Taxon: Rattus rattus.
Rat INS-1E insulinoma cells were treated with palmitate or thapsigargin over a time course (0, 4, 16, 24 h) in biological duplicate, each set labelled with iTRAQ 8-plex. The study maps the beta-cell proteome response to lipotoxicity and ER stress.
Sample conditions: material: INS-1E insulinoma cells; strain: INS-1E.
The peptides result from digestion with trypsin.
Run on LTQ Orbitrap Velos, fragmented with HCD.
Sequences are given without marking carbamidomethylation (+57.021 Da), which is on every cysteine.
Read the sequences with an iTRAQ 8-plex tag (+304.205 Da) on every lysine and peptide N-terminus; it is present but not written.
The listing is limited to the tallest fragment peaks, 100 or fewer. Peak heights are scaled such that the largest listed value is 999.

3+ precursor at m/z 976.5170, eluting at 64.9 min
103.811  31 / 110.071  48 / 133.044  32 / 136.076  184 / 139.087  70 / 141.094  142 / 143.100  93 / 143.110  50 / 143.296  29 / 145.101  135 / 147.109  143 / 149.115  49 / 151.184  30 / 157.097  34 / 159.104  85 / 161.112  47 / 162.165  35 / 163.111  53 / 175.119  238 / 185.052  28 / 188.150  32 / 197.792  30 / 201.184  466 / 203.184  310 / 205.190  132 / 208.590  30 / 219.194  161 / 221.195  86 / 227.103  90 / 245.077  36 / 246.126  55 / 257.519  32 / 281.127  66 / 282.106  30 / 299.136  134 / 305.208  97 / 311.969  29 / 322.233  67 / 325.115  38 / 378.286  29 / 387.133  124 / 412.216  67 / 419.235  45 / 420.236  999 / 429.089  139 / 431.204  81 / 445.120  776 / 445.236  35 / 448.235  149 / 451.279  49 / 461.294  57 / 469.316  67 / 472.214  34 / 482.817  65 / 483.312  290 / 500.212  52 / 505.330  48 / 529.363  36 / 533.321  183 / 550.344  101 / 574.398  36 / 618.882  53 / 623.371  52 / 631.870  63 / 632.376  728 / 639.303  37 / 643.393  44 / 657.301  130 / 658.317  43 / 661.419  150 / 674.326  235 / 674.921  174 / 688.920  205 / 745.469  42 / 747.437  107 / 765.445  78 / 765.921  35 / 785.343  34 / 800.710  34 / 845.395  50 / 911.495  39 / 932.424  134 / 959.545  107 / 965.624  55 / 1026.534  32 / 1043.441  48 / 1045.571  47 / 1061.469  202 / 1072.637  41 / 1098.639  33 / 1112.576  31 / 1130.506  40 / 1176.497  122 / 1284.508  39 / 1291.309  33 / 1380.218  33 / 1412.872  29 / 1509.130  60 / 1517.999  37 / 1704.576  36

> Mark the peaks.
y1 +R: 175.119
y3 +CL: 448.235
y5 +PE: 674.326
y7 +GN: 845.395
y8 +S: 932.424
y9 +E: 1061.469
y10 +D: 1176.497
b1 +D: 420.236
b2 +L: 533.321
b3 +K: 965.624
b3++: 483.312
b6++ +PSN: 632.376
b7++ +I: 688.920
b8++ +L: 745.469
y3-NH3: 431.204
y5-NH3: 657.301
y9-H2O: 1043.441
b6-H2O++: 623.371
a2: 505.330
internal PE: 227.103
internal DE: 245.077
internal PSN-H2O: 281.127
internal PSN: 299.136
internal PEC: 387.133
internal PSNI: 412.216
internal PECL: 500.212
immonium C(cam): 133.044
immonium Y: 136.076
intact tag: 305.208

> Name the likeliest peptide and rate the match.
{"DLKPSNILYVDESGNPECLR": 0.99}

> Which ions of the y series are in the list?
y1, y3, y5, y7, y8, y9 and y10.